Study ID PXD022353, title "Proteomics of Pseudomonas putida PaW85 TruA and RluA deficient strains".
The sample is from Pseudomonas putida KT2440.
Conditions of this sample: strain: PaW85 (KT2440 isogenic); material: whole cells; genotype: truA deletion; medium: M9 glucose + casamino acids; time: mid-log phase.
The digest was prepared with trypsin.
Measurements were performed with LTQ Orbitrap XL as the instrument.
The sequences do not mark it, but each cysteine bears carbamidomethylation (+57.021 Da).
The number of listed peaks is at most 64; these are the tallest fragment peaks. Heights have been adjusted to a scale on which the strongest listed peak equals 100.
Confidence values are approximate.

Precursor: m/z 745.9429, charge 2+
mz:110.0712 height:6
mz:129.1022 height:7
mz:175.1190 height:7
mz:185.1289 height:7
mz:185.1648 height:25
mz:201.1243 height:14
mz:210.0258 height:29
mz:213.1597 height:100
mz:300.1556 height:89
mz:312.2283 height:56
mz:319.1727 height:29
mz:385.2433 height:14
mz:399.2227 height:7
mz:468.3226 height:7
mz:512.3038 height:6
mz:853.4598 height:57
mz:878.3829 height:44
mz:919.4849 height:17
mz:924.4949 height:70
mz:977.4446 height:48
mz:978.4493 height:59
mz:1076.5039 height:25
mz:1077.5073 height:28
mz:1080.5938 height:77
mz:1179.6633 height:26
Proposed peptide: LVVVGVAGGNLHSIR
Est. probability: 99%
Theoretical neutral mass: 1489.8729 Da | Explained intensity: 53% | Backbone bonds with an ion: 8 of 14 | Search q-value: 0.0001 | Protein: Precorrin-3B C17-methyltransferase (cobJ, Q88DJ9) | Organism: Pseudomonas putida | Stretches of unproven order: L1-V2, G8-L11, H12-I14
What each peak is:
175.1190 y1
512.3038 y4
853.4598 y8
924.4949 y9
1080.5938 y11
1179.6633 y12
213.1597 b2
312.2283 b3
468.3226 b5
185.1648 a2
201.1243 int SI
110.0712 immonium H
Probable second peptide in the scan: LADIVVMQNADGSR/2 at m/z 744.88, with b2 185.1289, b3 300.1556, y3 319.1727, y8 878.3829, y9 977.4446